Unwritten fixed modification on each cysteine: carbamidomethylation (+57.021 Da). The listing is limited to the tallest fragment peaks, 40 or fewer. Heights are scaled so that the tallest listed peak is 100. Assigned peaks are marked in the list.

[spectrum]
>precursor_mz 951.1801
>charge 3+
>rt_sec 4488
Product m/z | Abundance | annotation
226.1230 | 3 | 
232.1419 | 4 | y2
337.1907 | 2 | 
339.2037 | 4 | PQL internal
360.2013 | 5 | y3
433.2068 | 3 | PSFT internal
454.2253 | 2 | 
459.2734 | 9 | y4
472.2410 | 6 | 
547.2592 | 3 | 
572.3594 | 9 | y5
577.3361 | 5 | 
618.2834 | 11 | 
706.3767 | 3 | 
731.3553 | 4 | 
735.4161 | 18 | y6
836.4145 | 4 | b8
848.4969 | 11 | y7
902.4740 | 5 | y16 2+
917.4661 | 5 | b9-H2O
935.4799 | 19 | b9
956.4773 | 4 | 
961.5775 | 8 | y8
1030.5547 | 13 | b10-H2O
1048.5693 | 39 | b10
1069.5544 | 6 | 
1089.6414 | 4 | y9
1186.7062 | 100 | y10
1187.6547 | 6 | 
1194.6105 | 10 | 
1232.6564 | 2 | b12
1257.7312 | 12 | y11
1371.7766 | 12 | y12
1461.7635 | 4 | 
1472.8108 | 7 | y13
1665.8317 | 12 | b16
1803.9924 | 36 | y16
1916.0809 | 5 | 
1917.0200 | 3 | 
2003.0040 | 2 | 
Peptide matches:
1. [-17.0265]-QTIEPNGLVLPSFTNAPQLLYIVQGR - near certain, 99%
Formula: C131H207N33O38; Mass error: -3.3 ppm; Matched intensity: 81%; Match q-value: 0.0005; Precursor neutral mass: 2850.518 Da

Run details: The sample was taken from Gossypium hirsutum. The study developed an alkaline extraction with an acidified ethanol gossypol-removal step to make a cottonseed meal protein isolate fit for human food. Label-free shotgun proteomics compared the isolate before and after gossypol removal, with three biological replicates each. Digestibility fractions from an in vitro pepsin and trypsin/chymotrypsin assay were also profiled. Digestion enzyme: trypsin. Acquisition instrument: TripleTOF 6600.